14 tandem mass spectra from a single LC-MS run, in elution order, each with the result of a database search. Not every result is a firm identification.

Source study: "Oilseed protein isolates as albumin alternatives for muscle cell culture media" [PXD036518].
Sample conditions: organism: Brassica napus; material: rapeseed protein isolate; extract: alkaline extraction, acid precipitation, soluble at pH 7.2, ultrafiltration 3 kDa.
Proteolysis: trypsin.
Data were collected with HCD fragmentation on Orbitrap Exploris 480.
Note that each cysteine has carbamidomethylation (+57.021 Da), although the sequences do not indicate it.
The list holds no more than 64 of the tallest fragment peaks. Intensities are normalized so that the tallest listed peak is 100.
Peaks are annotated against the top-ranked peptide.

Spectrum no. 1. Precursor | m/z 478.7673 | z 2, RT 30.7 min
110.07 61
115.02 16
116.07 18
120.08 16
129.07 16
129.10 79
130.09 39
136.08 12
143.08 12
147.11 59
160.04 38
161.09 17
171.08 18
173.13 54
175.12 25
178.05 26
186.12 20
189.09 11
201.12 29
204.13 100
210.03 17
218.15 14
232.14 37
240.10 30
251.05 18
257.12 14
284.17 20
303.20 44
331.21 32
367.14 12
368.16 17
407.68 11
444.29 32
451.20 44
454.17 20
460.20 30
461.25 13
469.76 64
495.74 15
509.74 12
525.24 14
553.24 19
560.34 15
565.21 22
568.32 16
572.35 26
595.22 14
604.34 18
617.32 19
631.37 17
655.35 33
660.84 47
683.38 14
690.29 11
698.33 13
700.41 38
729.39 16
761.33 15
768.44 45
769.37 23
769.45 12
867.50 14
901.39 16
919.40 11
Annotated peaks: 175.12: y1 +R; 232.14: y2 +G; 331.21: y3 +V; 444.29: y4 +I; 572.35: y5 +Q; 700.41: y6 +Q; 257.12: b2 +QQ; 683.38: y6-NH3; 240.10: b2-NH3; 368.16: b3-NH3; 469.76: parent-H2O^2+
Possible sequences: {"QQQQIVGR": "99%"}
Modified residues: none
Calculated monoisotopic mass: 955.5199 Da
Protein match: BnaC01g19310D protein (BnaC01g19310D, A0A078GVU3)
Termini: one end was not made by the enzyme
Residues the ladder does not order: none

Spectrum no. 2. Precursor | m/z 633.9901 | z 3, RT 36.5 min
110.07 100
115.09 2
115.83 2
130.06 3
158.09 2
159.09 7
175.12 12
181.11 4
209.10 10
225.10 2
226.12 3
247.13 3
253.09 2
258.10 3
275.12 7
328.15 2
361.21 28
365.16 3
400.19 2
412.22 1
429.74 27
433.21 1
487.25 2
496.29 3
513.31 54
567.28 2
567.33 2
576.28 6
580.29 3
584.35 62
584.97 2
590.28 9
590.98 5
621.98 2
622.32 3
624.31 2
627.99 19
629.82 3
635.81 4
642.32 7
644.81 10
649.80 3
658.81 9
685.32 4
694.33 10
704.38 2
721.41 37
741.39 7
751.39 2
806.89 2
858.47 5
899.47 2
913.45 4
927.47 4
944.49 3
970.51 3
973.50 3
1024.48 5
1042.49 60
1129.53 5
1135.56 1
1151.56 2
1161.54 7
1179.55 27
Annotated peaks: 175.12: y1 +R; 513.31: y4 +PQL; 584.35: y5 +A; 721.41: y6 +H; 361.21: y6^2+; 858.47: y7 +H; 429.74: y7^2+; 973.50: y8 +D; 487.25: y8^2+; 580.29: y9^2+ +W; 629.82: y10^2+ +V; 590.98: y15^3+; 400.19: b4; 642.32: b6 +IE; 741.39: b7 +V; 927.47: b8 +W; 1042.49: b9 +D; 1179.55: b10 +H; 590.28: b10^2+; 658.81: b11^2+ +H; 694.33: b12^2+ +A; 806.89: b14^2+ +PQ; 158.09: y1-NH3; 496.29: y4-NH3; 567.33: y5-NH3; 704.38: y6-NH3; 624.31: b6-H2O; 1024.48: b9-H2O; 1161.54: b10-H2O; 649.80: b11-H2O^2+; 685.32: b12-H2O^2+; 899.47: a8; 1151.56: a10; 627.99: parent-H2O^3+; 181.11: internal-HA-CO; 209.10: internal-HA; 225.10: internal-DH-CO; 226.12: internal-PQ; 247.13: internal-HH-CO; 253.09: internal-DH; 275.12: internal-HH; 110.07: imm(H); 159.09: imm(W)
Possible sequences: {"EGGRIEVWDHHAPQLR": "99%"}
Modified residues: none
Calculated monoisotopic mass: 1898.9500 Da
Termini: one end was not made by the enzyme
Residues the ladder does not order: G2-R4, I5-E6, P13-Q14

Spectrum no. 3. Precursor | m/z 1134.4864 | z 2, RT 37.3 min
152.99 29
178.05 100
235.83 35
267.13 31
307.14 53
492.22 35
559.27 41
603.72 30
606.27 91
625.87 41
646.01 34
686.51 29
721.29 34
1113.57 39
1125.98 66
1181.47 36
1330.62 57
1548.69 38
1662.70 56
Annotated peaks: 307.14: y2 +CK; 492.22: y4 +NA; 606.27: y5 +N; 721.29: y6 +N(deam); 1181.47: y11; 559.27: b4; 1330.62: b12; 1662.70: b15 +CGN(deam); 1125.98: parent-NH3^2+
Possible sequences: {"LCERPSGTWSGVCGN(deam)NNACK": "90%"}
Modified residues: deamidation on N15
Calculated monoisotopic mass: 2266.9518 Da
Residues the ladder does not order: L1-R4, P5-W9, S10-V12, C13-G14, N17-A18, C19-K20

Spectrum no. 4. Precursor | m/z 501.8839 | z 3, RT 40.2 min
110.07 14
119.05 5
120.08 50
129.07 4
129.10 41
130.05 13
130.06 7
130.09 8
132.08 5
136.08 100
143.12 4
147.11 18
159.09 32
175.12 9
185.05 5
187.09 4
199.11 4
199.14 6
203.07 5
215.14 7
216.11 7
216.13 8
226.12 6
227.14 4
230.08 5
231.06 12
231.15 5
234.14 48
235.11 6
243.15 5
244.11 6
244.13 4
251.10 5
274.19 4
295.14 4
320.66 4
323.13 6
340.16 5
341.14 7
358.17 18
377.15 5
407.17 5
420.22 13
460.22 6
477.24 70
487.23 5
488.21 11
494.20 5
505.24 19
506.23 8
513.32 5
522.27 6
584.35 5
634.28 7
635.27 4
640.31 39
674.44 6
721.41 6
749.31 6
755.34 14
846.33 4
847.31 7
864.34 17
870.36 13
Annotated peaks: 147.11: y1 +K; 234.14: y2 +S; 420.22: y3 +W; 477.24: y4 +G; 640.31: y5 +Y; 320.66: y5^2+; 755.34: y6 +D; 870.36: y7 +N(deam); 243.15: b2 +KN; 358.17: b3 +D; 505.24: b4 +F; 634.28: b5 +E; 749.31: b6 +N(deam); 864.34: b7 +D; 129.10: y1-H2O; 130.09: y1-NH3; 216.13: y2-H2O; 460.22: y4-NH3; 226.12: b2-NH3; 340.16: b3-H2O; 341.14: b3-NH3; 487.23: b4-H2O; 488.21: b4-NH3; 846.33: b7-H2O; 847.31: b7-NH3; 203.07: internal-N(deam)D-CO; 216.11: internal-GW-CO; 230.08: internal-ND; 231.06: internal-N(deam)D; 244.11: internal-GW; 377.15: internal-NDF; 407.17: internal-YGW; 494.20: internal-YGWS; 120.08: imm(F); 136.08: imm(Y); 159.09: imm(W)
Possible sequences: {"KNDFEN(deam)DYGWSK": "99%"}
Modified residues: deamidation on N6
Calculated monoisotopic mass: 1502.6314 Da
Residues the ladder does not order: K1-N2

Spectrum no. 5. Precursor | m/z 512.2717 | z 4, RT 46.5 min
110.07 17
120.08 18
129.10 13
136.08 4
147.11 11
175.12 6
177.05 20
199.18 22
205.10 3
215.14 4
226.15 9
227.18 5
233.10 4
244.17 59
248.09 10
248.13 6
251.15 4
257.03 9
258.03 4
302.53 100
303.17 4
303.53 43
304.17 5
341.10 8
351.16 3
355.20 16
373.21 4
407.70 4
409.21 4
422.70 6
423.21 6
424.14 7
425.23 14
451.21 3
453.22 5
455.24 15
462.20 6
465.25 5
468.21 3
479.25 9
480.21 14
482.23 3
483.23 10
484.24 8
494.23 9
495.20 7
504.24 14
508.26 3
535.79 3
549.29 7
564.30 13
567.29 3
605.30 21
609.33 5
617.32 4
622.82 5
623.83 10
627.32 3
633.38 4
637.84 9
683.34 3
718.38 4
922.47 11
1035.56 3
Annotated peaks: 147.11: y1 +K; 244.17: y2 +P; 373.21: y3 +E; 504.24: y4 +M; 605.30: y5 +T; 718.38: y6 +L; 922.47: y8 +GF; 1035.56: y9 +I; 227.18: b2 +II; 129.10: y1-H2O; 226.15: y2-H2O; 355.20: y3-H2O; 453.22: y8-NH3^2+; 199.18: a2; 455.24: internal-HIGF; 479.25: internal-PMHI; 683.34: internal-PMHIGF; 110.07: imm(H); 120.08: imm(F)
Possible sequences: {"IIEK(hex)PMHIGFLTMEPK": "80%"}

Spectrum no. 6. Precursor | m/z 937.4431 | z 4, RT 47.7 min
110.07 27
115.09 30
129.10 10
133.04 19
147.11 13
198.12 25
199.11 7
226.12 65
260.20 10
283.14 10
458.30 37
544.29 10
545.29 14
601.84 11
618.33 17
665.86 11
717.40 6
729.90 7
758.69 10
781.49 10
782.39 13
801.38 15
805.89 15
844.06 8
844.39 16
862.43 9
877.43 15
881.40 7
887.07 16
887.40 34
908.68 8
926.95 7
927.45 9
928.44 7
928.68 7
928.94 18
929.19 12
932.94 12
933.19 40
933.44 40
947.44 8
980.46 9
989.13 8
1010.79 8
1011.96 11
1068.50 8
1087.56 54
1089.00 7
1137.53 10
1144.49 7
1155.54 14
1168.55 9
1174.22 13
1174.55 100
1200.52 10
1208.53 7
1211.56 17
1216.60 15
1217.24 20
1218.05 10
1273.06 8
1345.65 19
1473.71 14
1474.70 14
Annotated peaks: 147.11: y1 +K; 260.20: y2 +L; 458.30: y4 +PT; 618.33: y5 +C; 717.40: y6 +V; 877.43: y7 +C; 1087.56: y9 +PL; 544.29: y9^2+; 1216.60: y10 +E; 1345.65: y11 +E; 1473.71: y12 +Q; 805.89: y13^2+ +H; 862.43: y14^2+ +L; 926.95: y15^2+ +E; 1144.49: y18^2+ +CCN(deam); 989.13: y24^3+; 782.39: b7; 545.29: b10^2+ +PPL; 601.84: b11^2+ +L; 665.86: b12^2+ +Q; 1137.53: b19^2+; 758.69: b19^3+; 801.38: b20^3+ +Q; 844.39: b21^3+ +E; 887.40: b22^3+ +E; 1010.79: b25^3+ +PLC; 129.10: y1-H2O; 932.94: parent-H2O^4+; 933.19: parent-NH3^4+; 198.12: internal-PQ-CO; 199.11: internal-PT; 226.12: internal-PQ; 283.14: internal-QGP; 110.07: imm(H); 133.04: imm(C(cam)); 927.45: y15^2+ iso1; 933.44: parent-NH3^4+ iso1; 1474.70: y12 iso1
Possible sequences: {"SQGPQQRPPLLQQ(deam)CCN(deam)ELHQEEPLCVCPTLK": "45%", "SQGPQQRPPLLQ(deam)QCCNELHQEEPLCVCPTLK via the M+1 peak": "30%", "SQGPQQRPPLLQ(deam)QCCN(deam)ELHQEEPLCVCPTLK": "20%"}

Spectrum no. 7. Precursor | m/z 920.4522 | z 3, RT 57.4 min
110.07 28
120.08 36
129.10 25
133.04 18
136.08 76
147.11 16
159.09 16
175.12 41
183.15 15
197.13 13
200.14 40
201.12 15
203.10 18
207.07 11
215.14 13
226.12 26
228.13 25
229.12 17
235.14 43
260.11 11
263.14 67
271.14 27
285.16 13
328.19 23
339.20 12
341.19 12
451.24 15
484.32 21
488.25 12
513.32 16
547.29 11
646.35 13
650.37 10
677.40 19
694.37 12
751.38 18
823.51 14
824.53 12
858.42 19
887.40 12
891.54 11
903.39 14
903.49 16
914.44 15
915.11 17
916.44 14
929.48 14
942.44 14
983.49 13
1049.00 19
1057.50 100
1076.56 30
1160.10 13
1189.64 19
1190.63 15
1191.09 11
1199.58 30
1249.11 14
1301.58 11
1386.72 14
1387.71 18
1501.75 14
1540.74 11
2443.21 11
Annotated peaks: 147.11: y1 +K; 341.19: y3 +HG; 1386.72: y12; 1501.75: y13 +N(deam); 751.38: y13^2+; 858.42: y15^2+ +VD; 1057.50: y18^2+ +PWD; 1199.58: y21^2+ +GNL; 1249.11: y22^2+ +V; 263.14: b2 +VY; 646.35: b6; 929.48: b8 +PW; 129.10: y1-H2O; 1049.00: y18-NH3^2+; 235.14: a2; 914.44: parent-H2O^3+; 200.14: internal-NL-CO; 228.13: internal-NL; 271.14: internal-VGN; 285.16: internal-GNL; 110.07: imm(H); 120.08: imm(F); 136.08: imm(Y); 159.09: imm(W)
Possible sequences: {"VYVGNLPWDVDN(deam)GRLEQVFSEHGK": "90%"}
Modified residues: deamidation on N12
Calculated monoisotopic mass: 2758.3351 Da
Residues the ladder does not order: V1-Y2, G4-L6, P7-W8, V10-D11, G13-E21, H22-G23

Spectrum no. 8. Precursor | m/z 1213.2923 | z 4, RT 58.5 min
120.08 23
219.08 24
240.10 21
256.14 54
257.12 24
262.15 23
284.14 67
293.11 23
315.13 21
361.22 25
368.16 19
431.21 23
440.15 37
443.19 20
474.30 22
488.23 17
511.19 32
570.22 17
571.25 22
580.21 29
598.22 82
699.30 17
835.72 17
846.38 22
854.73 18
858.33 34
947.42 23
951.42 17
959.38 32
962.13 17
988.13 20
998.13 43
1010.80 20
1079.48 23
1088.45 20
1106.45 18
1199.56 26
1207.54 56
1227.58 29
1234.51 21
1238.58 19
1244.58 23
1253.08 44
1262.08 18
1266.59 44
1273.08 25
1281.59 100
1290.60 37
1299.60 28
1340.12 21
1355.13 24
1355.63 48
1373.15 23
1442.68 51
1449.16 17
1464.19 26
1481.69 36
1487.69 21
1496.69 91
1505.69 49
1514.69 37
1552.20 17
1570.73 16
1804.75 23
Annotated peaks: no ion series assigned
Possible sequences: none found

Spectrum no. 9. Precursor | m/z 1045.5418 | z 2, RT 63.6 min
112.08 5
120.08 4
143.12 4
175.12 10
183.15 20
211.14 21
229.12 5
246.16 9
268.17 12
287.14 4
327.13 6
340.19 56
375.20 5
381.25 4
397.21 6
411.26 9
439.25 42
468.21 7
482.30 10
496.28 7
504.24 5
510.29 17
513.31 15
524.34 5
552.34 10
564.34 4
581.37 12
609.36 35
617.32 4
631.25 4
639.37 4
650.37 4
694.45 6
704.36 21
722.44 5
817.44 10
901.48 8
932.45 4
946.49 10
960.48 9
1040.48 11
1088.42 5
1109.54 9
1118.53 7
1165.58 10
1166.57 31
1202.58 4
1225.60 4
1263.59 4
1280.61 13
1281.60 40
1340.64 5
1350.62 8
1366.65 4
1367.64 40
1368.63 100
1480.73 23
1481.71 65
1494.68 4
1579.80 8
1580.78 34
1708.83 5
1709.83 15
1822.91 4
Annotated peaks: 175.12: y1 +R; 246.16: y2 +A; 375.20: y3 +E; 504.24: y4 +E; 617.32: y5 +L; 704.36: y6 +S; 817.44: y7 +I; 946.49: y8 +Q(deam); 1109.54: y9 +Y; 1166.57: y10 +G; 1281.60: y11 +N(deam); 1368.63: y12 +S; 1481.71: y13 +I; 1580.78: y14 +V; 1709.83: y15 +E; 1822.91: y16 +L; 960.48: y17^2+ +P; 268.17: b3 +GLP; 381.25: b4 +L; 510.29: b5 +E; 609.36: b6 +V; 722.44: b7 +I; 1263.59: y11-H2O; 1350.62: y12-H2O; 143.12: a2; 482.30: a5; 581.37: a6; 694.45: a7; 183.15: internal-LP-CO; 211.14: internal-LP; 229.12: internal-EV; 340.19: internal-PLE; 439.25: internal-PLEV; 552.34: internal-PLEVI; 639.37: internal-PLEVIS
Possible sequences: {"GLPLEVISN(deam)GYQ(deam)ISLEEAR": "95%"}
Modified residues: deamidation on N9 and deamidation on Q12
Calculated monoisotopic mass: 2089.0579 Da
Residues the ladder does not order: G1-L2

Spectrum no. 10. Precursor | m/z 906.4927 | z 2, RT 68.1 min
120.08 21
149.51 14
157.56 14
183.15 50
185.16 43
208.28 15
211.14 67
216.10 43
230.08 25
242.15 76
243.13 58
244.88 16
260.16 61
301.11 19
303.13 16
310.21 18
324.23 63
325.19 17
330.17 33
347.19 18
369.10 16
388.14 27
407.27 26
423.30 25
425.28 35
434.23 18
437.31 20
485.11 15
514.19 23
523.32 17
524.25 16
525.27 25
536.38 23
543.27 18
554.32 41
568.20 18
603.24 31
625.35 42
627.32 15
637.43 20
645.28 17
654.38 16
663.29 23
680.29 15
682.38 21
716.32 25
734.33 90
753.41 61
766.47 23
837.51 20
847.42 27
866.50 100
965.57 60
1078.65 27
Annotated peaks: 260.16: y2 +QL; 347.19: y3 +S; 434.23: y4 +S; 663.29: y6 +N(deam)N; 734.33: y7 +A; 847.42: y8 +I; 310.21: b3 +LVP; 423.30: b4 +L; 536.38: b5 +L; 637.43: b6 +T; 766.47: b7 +E; 837.51: b8 +A; 965.57: b10 +GA; 1078.65: b11 +I; 242.15: y2-H2O; 243.13: y2-NH3; 330.17: y3-NH3; 645.28: y6-H2O; 716.32: y7-H2O; 185.16: a2; 301.11: internal-AN(deam)N; 303.13: internal-SSQ; 324.23: internal-PLL; 388.14: internal-AN(deam)NS; 425.28: internal-PLLT; 554.32: internal-PLLTE; 625.35: internal-PLLTEA
Possible sequences: {"LVPLLTEAGAIAN(deam)NSSQL": "55%", "LVPLLTEAGAIANN(deam)SSQL": "40%"}
Too few site-determining ions to place the modification firmly.

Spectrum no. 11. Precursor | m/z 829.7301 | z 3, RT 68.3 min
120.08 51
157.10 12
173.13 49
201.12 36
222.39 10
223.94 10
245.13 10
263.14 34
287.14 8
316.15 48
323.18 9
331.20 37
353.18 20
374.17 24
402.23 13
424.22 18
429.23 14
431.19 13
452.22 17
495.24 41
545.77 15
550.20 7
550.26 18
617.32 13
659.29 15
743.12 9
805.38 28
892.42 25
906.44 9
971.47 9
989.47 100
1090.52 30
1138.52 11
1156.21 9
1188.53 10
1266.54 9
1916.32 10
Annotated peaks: 331.20: y3 +PSK; 402.23: y4 +A; 617.32: y6 +TN; 805.38: y8 +GM; 892.42: y9 +S; 989.47: y10 +P; 495.24: y10^2+; 1090.52: y11 +T; 545.77: y11^2+; 201.12: b2 +SL; 316.15: b3 +D; 429.23: b4 +L; 157.10: y3-H2O^2+; 971.47: y10-H2O; 173.13: a2; 245.13: internal-PF; 374.17: internal-PFE; 431.19: internal-PFEG; 120.08: imm(F)
Possible sequences: {"SLDLYDPFEGFLTPSGMTNAPSK": "90%"}
Modified residues: none
Calculated monoisotopic mass: 2486.1675 Da
Protein match: (rape) hypothetical protein (DARMORV10_A06P20970.1, A0A816SWR0)
Termini: one end was not made by the enzyme
Residues the ladder does not order: S1-L2, Y5-L12, G16-M17, T18-N19, P21-K23

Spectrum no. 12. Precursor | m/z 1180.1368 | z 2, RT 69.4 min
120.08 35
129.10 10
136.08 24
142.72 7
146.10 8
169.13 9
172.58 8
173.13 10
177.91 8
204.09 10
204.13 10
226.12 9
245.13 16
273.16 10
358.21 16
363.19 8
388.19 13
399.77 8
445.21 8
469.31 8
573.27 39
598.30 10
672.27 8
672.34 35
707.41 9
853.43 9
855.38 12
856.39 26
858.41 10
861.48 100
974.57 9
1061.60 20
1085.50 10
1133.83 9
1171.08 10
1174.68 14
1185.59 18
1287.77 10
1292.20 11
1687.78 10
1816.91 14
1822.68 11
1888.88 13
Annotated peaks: 861.48: y8; 974.57: y9 +I; 1061.60: y10 +S; 1174.68: y11 +L; 1287.77: y12 +L; 273.16: b2 +(+26)-VF; 388.19: b3 +D; 445.21: b4 +G; 573.27: b5 +Q; 672.34: b6 +V; 1185.59: b11; 129.10: y1-H2O; 226.12: internal-PQ; 120.08: imm(F)
Possible sequences: {"(+26)-VFDGQVSQGQLLSIPQGFSVVK": "40%"}

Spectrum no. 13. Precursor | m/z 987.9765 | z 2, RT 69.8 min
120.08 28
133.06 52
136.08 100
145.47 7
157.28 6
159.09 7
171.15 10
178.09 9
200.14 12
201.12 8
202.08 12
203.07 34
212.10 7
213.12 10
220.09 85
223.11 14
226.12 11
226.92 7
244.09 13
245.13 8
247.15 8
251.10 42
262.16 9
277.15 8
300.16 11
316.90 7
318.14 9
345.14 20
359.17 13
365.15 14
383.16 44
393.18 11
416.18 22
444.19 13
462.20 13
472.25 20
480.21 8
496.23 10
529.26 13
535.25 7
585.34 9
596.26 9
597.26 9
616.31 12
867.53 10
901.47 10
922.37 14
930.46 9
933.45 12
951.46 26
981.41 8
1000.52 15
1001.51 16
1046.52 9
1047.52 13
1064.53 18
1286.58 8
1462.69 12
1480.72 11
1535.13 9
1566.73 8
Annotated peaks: 133.06: y1 +N; 220.09: y2 +S; 383.16: y3 +Y; 496.23: y4 +I; 393.18: b4; 480.21: b5 +S; 951.46: b9; 1064.53: b10 +L; 202.08: y2-H2O; 203.07: y2-NH3; 365.15: y3-H2O; 318.14: b3-H2O; 462.20: b5-H2O; 933.45: b9-H2O; 1046.52: b10-H2O; 1047.52: b10-NH3; 1462.69: b14-NH3; 223.11: internal-YS-CO; 244.09: internal-QD; 245.13: internal-PF; 251.10: internal-YS; 277.15: internal-IY; 300.16: internal-DAI; 345.14: internal-TQD; 359.17: internal-PFN; 416.18: internal-TQDA; 472.25: internal-PFNL; 585.34: internal-PFNLL; 120.08: imm(F); 136.08: imm(Y)
Possible sequences: {"STFGSPFNLLTQDAIYSN": "90%"}
Modified residues: none
Calculated monoisotopic mass: 1973.9371 Da
Termini: one end was not made by the enzyme
Residues the ladder does not order: S1-G4, P6-L9, T11-A14

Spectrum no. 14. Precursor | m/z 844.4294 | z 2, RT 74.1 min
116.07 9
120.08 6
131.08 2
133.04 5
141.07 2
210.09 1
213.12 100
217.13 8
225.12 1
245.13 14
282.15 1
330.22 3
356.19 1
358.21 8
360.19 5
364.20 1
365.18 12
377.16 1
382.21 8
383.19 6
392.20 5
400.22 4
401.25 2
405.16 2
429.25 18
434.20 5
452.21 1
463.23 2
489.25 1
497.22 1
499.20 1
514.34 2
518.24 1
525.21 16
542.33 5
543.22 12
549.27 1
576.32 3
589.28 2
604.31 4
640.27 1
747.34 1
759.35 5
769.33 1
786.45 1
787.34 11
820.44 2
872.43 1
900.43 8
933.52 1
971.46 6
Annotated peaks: 604.31: y6; 900.43: b6; 971.46: b7 +A; 872.43: a6
Possible sequences: {"ETK(hex)HLEALEGAATR": "25%", "IDYEPPTHRVSFAR": "20%"}
More than one peptide fits the precursor and some of the fragments.